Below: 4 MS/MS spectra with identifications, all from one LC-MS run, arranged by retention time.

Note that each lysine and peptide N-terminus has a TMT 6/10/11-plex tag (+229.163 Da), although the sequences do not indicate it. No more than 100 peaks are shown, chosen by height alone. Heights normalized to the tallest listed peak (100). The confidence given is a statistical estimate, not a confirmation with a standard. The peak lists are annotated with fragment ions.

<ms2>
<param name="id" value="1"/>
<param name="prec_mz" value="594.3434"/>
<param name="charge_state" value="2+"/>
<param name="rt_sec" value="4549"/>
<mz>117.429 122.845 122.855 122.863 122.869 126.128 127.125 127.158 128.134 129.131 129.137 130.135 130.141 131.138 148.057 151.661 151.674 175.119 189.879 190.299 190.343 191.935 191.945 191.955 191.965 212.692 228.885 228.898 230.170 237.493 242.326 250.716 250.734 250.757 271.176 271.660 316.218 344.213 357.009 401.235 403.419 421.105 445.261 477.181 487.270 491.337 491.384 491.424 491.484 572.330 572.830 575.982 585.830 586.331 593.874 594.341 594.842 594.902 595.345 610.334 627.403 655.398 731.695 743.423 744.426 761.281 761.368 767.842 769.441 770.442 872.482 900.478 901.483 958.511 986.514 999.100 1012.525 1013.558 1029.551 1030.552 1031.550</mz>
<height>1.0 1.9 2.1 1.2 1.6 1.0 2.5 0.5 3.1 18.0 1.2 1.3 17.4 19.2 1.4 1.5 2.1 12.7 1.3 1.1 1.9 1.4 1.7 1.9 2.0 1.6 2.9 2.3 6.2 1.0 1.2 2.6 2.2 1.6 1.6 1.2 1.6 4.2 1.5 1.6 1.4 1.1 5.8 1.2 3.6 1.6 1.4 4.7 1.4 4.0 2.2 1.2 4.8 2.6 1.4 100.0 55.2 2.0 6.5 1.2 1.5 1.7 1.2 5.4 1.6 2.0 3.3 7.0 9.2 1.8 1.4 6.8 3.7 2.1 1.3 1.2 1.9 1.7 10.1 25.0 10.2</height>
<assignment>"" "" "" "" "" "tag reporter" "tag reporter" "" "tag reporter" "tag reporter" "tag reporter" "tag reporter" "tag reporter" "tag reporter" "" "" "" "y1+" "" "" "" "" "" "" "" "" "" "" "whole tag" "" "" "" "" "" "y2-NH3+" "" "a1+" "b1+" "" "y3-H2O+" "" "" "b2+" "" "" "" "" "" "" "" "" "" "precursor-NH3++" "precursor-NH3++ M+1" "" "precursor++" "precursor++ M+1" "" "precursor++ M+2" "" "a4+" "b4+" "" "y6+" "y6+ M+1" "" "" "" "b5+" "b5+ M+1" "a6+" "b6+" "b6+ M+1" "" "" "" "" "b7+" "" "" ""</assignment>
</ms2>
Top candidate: NTPINMIR
P(correct): 0.95
PTMs: only the fixed ones
Chemical formula: C48[13C]4H91N14[15N]O14S
Error: +2.3 ppm
Protein: Small ribosomal subunit protein uS5 (rpsE, A0A2A5L336)
Neutral mass: 1186.672 Da

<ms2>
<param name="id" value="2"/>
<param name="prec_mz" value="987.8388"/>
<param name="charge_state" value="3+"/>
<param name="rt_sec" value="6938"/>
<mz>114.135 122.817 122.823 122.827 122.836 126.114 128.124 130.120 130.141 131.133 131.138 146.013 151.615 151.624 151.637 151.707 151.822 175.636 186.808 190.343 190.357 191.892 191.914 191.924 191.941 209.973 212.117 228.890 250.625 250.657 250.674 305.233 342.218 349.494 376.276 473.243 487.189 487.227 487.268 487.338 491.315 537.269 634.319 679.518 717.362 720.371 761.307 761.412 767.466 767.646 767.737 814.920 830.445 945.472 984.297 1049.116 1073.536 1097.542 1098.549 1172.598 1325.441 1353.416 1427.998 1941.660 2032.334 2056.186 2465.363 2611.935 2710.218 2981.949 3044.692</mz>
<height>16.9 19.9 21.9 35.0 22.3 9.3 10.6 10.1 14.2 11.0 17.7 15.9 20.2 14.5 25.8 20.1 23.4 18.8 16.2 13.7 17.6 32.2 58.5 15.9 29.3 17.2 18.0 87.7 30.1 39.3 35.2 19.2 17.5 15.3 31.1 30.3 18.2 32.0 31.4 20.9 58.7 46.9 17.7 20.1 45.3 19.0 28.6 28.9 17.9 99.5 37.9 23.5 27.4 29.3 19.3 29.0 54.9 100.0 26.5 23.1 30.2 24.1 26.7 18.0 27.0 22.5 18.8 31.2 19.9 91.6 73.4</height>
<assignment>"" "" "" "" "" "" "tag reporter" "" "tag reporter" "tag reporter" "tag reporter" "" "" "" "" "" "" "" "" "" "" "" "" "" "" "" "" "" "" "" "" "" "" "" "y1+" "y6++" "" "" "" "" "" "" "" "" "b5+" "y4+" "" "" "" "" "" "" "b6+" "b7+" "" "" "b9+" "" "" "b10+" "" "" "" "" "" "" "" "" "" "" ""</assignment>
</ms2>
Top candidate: DDSGILDGAVTLNQVTSTPQNDDK
P(correct): 0.90
PTMs: only the fixed ones
Chemical formula: C118[13C]8H207N31[15N]2O48
Error: -1.2 ppm
Protein: Iron-sulfur cluster biosynthesis family protein (BWR10_13745, A0A2A5L652)
Neutral mass: 2960.495 Da

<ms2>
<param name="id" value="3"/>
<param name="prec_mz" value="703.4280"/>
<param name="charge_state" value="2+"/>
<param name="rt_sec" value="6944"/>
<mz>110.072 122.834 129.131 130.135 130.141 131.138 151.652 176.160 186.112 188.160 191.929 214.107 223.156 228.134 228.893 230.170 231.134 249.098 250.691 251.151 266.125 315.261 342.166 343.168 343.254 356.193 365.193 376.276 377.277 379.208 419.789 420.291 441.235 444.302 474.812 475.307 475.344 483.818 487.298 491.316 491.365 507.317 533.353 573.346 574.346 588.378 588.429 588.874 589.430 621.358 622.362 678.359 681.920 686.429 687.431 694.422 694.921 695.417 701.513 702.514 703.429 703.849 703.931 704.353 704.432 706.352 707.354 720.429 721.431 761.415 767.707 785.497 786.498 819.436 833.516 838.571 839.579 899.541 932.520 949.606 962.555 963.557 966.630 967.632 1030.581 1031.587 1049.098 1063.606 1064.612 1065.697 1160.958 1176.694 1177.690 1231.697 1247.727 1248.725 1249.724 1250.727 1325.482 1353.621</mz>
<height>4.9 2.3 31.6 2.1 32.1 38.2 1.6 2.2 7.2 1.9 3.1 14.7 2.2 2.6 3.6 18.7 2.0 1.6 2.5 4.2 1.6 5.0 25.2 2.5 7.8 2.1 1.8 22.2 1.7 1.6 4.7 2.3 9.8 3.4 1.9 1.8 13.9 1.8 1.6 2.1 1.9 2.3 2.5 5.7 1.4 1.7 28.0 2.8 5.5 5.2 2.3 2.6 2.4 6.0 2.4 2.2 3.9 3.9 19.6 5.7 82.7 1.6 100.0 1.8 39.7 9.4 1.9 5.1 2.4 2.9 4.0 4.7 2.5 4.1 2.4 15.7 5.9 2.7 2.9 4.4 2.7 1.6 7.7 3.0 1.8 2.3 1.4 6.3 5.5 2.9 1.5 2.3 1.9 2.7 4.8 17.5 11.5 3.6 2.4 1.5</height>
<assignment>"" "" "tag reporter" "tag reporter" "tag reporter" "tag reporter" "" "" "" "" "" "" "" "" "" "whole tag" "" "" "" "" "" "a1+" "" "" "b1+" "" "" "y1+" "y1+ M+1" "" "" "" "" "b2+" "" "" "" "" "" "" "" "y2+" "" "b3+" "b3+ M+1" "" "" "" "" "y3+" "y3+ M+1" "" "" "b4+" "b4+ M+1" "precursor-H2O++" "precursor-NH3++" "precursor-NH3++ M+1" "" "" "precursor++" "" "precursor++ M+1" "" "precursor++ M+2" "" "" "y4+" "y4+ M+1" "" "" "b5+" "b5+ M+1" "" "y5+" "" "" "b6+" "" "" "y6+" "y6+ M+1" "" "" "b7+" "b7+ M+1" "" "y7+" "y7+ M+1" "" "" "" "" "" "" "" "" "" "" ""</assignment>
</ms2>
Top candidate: ITEIVNMK
P(correct): 0.99
PTMs: only the fixed ones
Chemical formula: C57[13C]8H114N12[15N]2O17S
Error: -0.1 ppm
Protein: SPFH/Band 7/PHB domain protein (BWR10_05005, A0A0E3D2H9)
Neutral mass: 1404.841 Da

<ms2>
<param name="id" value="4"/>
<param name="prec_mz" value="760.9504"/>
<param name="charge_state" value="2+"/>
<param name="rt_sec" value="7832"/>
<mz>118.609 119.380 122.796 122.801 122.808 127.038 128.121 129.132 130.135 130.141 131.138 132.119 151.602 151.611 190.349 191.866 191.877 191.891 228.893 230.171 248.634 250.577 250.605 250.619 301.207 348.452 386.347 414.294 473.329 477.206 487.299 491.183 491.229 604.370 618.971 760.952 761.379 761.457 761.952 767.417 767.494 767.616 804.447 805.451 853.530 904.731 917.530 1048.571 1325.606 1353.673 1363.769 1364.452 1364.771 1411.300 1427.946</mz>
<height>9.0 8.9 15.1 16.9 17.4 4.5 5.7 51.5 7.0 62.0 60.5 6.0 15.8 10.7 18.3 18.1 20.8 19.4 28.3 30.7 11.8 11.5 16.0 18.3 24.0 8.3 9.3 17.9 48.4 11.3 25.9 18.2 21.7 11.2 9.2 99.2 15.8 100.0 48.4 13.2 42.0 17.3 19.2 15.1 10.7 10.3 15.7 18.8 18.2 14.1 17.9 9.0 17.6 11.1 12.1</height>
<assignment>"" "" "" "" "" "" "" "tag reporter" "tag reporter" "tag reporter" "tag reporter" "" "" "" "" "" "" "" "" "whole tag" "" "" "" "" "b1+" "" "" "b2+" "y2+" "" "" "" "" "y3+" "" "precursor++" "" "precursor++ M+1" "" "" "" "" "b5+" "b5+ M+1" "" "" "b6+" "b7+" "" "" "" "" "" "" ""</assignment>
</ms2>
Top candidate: AIFNEIMPK
P(correct): 0.98
PTMs: only the fixed ones
Chemical formula: C65[13C]8H119N13[15N]2O17S
Error: +1.6 ppm
Protein: DNA-directed RNA polymerase subunit beta' (rpoC, A0A508ZAW6)
Neutral mass: 1519.886 Da

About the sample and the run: Sample source (organism): Lacticaseibacillus rhamnosus. Sample details: strain: BS-Pro-8 (KCTC 15876BP); material: bacterial vesicles (extracellular vesicles and cell-derived vesicles, pooled); method: TMT 6-plex, nano-LC C18, Orbitrap Exploris 480; tmt channels: extracellular vesicles and cell-derived vesicles. The digesting enzyme was trypsin. Fragmentation type: HCD.